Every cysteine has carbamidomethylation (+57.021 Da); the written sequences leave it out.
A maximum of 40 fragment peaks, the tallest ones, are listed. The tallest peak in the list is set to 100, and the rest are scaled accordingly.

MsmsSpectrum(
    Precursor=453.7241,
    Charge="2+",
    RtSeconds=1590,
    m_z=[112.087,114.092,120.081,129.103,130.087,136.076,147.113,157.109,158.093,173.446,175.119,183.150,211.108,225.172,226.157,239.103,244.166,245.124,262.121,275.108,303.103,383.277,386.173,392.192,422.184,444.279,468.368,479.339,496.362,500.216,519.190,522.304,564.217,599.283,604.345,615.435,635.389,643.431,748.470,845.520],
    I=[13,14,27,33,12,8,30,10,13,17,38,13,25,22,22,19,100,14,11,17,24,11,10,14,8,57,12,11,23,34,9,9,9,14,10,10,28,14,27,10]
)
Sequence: [Acetyl]-MEFNVPK
Certainty: 99%
Mods: acetylation on the N-terminus
Elemental formula: C41H63N9O12S
Theoretical neutral mass: 905.4317 Da
Matched intensity: 35%
Bonds covered: 4 of 6
Protein: Acyl-CoA dehydrogenase, C-terminal domain protein (bcd2, D5RDU9)
Protein positions: 1-7
Protein's organism: Fusobacterium nucleatum
Neutral mass: 905.434 Da
Residues the ladder does not order: M1-E2, F3-N4
Assignments:
y2 244.166
y1-H2O 129.103
y1 147.113
immonium F 120.081
b2 303.103
y2-H2O 226.157
a2 275.108
y1-NH3 130.087
y5 604.345
b4 564.217
Likely co-fragmented peptide: RILIFSR, charge 2, m/z 452.79; its peaks: y1 175.119, b3 383.277, b4 496.362, y4 522.304, y5 635.389, b5 643.431, y6 748.470

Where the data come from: organism=Fusobacterium nucleatum subsp. nucleatum ATCC 23726. Digestion protease: trypsin. Setup: Orbitrap Fusion, HCD.